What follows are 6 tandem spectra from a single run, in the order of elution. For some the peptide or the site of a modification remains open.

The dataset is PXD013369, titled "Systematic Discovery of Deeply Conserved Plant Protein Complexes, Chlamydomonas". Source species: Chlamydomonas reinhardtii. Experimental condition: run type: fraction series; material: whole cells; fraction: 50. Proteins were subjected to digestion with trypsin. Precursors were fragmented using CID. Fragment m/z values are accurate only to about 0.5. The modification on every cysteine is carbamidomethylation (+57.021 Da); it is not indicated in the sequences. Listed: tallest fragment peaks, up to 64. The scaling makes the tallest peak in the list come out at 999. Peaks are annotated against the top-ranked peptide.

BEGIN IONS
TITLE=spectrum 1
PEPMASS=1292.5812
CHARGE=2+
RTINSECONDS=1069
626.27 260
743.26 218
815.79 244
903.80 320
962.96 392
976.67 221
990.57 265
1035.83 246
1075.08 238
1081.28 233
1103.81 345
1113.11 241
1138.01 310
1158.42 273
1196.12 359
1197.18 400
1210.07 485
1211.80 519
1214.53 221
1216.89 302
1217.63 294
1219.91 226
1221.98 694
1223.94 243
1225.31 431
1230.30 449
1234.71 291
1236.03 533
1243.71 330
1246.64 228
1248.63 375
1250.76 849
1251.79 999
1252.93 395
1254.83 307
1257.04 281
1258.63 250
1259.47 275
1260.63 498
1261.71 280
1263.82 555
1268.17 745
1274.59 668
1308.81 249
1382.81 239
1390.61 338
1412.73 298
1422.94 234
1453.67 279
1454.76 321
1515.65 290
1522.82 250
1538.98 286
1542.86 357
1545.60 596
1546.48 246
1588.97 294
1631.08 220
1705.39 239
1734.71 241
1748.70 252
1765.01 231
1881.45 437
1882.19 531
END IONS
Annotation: none
Sequence: no confident match

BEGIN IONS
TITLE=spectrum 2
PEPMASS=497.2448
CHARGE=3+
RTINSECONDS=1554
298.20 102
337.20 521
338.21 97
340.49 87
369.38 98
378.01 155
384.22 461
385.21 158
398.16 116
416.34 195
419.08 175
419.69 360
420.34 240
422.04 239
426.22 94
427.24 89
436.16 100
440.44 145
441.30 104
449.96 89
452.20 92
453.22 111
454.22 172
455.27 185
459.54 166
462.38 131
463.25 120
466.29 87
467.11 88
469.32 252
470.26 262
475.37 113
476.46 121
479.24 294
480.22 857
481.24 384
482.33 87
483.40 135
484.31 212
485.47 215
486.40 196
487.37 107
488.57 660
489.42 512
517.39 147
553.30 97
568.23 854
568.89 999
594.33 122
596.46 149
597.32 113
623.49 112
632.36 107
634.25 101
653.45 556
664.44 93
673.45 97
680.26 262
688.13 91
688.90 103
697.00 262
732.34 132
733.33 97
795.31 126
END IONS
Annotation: none
Sequence: none found

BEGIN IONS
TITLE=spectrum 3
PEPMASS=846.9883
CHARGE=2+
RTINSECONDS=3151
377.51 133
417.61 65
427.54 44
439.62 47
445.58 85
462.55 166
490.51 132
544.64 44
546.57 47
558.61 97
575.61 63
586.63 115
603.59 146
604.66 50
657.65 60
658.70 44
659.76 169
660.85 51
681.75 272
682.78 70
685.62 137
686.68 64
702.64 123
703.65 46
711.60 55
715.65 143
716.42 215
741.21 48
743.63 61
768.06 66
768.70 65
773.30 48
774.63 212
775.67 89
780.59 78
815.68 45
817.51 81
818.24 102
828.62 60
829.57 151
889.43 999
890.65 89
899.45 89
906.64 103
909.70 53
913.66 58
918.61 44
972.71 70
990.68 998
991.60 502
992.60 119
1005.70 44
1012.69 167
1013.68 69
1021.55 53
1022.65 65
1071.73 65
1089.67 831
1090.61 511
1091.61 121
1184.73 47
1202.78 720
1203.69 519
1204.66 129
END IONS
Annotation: 780.59 = y7, 909.70 = y8, 913.66 = b8, 1005.70 = y9-NH3, 1012.69 = b9, 1013.68 = b9 isotope, 1022.65 = y9
Sequence: LVCGQLLEVPPNLIK (possible)

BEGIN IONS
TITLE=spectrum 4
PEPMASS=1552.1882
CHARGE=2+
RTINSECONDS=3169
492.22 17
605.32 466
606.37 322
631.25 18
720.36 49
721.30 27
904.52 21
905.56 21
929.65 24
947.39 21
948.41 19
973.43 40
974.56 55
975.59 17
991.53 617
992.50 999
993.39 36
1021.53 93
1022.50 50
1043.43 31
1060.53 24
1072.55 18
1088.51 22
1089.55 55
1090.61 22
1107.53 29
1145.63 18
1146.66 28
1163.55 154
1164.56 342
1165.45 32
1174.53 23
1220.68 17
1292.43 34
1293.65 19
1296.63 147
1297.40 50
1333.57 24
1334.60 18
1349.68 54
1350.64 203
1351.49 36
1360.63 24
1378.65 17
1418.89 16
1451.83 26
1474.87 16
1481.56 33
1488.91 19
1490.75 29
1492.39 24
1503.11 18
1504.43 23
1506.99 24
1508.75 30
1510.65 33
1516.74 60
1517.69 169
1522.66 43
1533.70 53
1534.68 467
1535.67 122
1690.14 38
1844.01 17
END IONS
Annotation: none
Sequence: no confident match

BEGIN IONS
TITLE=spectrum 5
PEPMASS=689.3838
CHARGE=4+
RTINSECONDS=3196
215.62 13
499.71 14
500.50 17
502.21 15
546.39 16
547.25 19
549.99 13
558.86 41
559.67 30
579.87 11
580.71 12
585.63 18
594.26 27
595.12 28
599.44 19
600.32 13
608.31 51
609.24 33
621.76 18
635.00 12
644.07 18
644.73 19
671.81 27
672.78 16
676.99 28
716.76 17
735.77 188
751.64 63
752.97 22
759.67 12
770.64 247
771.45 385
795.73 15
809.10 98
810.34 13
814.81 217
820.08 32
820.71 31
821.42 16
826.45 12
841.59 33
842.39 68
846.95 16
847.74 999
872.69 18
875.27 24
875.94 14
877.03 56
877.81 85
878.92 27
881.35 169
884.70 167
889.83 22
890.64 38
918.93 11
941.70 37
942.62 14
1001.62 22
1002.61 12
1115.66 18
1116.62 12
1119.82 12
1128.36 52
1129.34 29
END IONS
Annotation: none
Sequence: unknown

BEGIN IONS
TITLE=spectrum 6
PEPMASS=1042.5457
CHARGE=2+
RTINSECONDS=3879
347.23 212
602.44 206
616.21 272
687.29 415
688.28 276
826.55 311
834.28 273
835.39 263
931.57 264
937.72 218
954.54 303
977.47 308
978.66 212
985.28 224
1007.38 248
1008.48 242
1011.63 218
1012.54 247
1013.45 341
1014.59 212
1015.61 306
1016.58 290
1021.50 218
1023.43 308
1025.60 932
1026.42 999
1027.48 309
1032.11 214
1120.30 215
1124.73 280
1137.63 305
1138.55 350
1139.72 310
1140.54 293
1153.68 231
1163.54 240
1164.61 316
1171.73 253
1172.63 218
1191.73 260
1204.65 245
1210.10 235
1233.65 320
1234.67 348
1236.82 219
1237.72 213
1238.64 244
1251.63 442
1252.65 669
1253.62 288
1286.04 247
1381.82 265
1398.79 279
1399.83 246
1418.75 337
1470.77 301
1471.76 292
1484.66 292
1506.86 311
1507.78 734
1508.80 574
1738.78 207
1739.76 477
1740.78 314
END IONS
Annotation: none
Sequence: no peptide assigned